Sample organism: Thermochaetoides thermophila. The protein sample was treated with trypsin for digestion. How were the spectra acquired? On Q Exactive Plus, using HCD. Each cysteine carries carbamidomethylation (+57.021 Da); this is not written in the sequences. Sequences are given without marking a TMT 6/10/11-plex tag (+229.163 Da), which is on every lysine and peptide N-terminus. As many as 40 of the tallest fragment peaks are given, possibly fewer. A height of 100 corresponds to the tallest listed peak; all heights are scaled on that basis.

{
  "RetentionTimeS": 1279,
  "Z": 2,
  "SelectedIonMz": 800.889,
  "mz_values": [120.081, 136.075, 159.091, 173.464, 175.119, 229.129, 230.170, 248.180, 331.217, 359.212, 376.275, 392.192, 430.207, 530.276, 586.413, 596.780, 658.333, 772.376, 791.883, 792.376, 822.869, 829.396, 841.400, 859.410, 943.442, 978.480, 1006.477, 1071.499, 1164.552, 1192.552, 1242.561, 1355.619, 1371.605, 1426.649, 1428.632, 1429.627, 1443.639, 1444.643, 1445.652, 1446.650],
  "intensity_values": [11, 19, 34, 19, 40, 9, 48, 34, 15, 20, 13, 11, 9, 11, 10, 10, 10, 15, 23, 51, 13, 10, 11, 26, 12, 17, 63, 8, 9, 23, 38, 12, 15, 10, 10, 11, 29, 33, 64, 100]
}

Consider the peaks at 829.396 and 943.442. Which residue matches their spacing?
The gap amounts to 114.046; the matching residue is asparagine (N) at residue mass 114.043.

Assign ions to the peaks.
1006.477 is b7, 792.376 is precursor-NH3++, 230.170 is whole tag, 175.119 is y1, 1242.561 is y10, 159.091 is imm. W, 859.410 is b6, 1192.552 is b8, 791.883 is precursor-H2O++, 359.212 is b1, 136.075 is imm. Y, 978.480 is a7, 331.217 is a1, 772.376 is b5, 1355.619 is b9, 943.442 is y7, 841.400 is b6-H2O, 120.081 is imm. F, 530.276 is b3, 392.192 is y3-NH3, 1426.649 is b10, 658.333 is b4, 829.396 is y6, 229.129 is y2-NH3, 1071.499 is y8

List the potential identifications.
EGNQNSFWYAR
Reliability: confident
Other candidates: none